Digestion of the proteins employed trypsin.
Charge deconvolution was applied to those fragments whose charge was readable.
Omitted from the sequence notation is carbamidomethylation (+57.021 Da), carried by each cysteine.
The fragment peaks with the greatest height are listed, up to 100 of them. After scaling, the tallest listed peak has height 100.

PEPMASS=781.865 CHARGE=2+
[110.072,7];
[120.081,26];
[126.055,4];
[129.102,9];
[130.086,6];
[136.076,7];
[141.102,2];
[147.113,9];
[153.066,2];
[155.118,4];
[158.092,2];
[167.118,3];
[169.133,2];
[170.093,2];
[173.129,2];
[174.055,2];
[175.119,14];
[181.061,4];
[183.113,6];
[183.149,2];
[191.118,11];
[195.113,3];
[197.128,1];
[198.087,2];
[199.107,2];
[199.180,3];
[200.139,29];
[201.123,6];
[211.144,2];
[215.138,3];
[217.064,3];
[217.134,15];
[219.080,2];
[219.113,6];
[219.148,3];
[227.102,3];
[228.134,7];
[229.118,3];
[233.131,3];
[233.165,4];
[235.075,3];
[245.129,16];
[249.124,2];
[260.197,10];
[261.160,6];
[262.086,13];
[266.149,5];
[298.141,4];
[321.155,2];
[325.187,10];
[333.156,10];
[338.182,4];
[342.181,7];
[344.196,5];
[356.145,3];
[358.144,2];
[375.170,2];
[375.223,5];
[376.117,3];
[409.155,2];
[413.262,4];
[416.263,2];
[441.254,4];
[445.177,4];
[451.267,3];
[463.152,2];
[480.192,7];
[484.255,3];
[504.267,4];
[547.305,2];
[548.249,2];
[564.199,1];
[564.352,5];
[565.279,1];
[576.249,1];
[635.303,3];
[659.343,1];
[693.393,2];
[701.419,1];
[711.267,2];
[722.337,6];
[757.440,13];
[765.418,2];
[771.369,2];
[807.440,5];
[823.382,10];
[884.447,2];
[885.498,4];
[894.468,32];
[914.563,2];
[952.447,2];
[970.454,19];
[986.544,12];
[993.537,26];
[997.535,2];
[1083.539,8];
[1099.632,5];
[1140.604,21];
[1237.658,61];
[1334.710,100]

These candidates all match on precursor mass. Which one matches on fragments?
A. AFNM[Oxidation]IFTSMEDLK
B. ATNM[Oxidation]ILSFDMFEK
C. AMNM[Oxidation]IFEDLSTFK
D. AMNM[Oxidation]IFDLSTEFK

Option A. Series b and y, matched ions: 12 for A, 2 for B, 1 for C and 1 for D.

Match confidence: 99%
Interpreted peaks: 147.113 -> y1 +K, 260.197 -> y2 +L, 375.223 -> y3 +D, 504.267 -> y4 +E, 635.303 -> y5 +M, 722.337 -> y6 +S, 823.382 -> y7 +T, 970.454 -> y8 +F, 1083.539 -> y9 +I, 219.113 -> b2 +AF, 333.156 -> b3 +N, 480.192 -> b4 +M[Oxidation], 129.102 -> y1-18, 130.086 -> y1-17, 952.447 -> y8-18, 576.249 -> b5-17, 191.118 -> a2, 120.081 -> immonium F